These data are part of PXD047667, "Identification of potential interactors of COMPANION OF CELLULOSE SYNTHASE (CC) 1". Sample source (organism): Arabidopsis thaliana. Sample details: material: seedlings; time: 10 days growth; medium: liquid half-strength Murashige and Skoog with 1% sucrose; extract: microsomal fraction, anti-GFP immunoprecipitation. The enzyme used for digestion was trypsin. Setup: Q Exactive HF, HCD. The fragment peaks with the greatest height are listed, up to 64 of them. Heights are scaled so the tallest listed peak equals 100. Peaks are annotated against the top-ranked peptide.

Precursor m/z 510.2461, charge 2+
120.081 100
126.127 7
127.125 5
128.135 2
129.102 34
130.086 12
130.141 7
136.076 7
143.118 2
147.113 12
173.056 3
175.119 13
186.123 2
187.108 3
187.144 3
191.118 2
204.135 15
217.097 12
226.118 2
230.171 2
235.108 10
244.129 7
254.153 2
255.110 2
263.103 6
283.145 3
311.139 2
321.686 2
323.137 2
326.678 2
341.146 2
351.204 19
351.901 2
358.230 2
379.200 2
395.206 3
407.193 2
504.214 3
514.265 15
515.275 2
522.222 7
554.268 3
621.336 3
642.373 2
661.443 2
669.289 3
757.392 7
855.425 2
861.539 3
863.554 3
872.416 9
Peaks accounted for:
120.081  immonium F
129.102  y1-H2O
130.086  y1-NH3
136.076  immonium Y
147.113  y1
186.123  y2-H2O
187.108  y2-NH3
204.135  y2
235.108  a2
244.129  int(DK)
263.103  b2
283.145  int(YF-CO)
311.139  int(YF)
321.686  y5++
351.204  y3
379.200  y6++
407.193  int(DKY)
514.265  y4
522.222  int(DDKY)
669.289  b5
757.392  y6
872.416  y7
Proposed peptide: FDDKYFGK
ID confidence: 99%
Other possibilities: none in contention
Chemical formula: C49H66N10O14 | Bonds covered: 7 of 7 | Neutral mass: 1018.478 Da | Order not shown by the fragments: none